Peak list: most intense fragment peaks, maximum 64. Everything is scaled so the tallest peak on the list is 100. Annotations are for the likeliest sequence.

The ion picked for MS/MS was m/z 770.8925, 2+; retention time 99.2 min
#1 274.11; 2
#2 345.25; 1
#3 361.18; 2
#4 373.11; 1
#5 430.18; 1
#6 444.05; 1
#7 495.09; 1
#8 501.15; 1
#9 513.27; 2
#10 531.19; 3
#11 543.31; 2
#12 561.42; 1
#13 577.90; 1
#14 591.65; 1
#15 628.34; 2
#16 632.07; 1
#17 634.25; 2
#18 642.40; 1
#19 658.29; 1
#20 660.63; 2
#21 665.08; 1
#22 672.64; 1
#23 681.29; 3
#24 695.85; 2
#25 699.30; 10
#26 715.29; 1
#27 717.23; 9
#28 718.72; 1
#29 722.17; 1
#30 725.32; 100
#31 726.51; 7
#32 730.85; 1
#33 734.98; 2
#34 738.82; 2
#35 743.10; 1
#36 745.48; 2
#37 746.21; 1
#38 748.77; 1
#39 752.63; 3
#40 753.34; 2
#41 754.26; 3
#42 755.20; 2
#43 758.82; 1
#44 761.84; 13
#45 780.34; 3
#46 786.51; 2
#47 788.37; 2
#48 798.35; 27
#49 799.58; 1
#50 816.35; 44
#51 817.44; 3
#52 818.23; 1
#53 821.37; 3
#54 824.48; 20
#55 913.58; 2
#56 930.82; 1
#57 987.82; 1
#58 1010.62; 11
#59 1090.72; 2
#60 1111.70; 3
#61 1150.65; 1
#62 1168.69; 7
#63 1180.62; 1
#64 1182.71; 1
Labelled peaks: b6-H2O = 513.27 | b6 = 531.19 | y6 = 628.34 | b7-H2O = 699.30 | b7 = 717.23 | y7 = 725.32 | y7 isotope = 726.51 | precursor-H2O++ = 761.84 | a8 = 788.37 | b8-H2O = 798.35 | b8 = 816.35 | b8 isotope = 817.44 | y8 = 824.48 | y9 = 1010.62 | y10 = 1111.70 | y11 = 1168.69
Possible identities:
#1 TGDVGTWVPGPLGER (prob. 0.99)
Modifications: none | Chemical formula: C68H105N19O22 | Monoisotopic mass: 1539.7682 Da | Error: +1.5 ppm | Explained intensity: 78% | Bond coverage: 6 of 14 | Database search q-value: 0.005 | Protein match: Long chain acyl-CoA synthetase 7 (PAPYR_3530, A0ABQ8UMS4) | Position in protein: 530-544 | Protein's organism: Paratrimastix pyriformis | Observed mass: 1539.770 Da | Order not shown by the fragments: T1-V4, G10-R15

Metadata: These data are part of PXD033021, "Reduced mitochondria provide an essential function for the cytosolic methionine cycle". Biological source: Paratrimastix pyriformis. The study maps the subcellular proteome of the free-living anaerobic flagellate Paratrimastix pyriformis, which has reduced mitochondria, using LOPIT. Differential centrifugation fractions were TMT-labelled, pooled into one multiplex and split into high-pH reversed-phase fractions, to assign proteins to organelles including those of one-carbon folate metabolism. Cleavage enzyme: trypsin. Instrument: Orbitrap Fusion (fragmentation by CID). Fragment masses are of low resolution, good to about 0.5 m/z.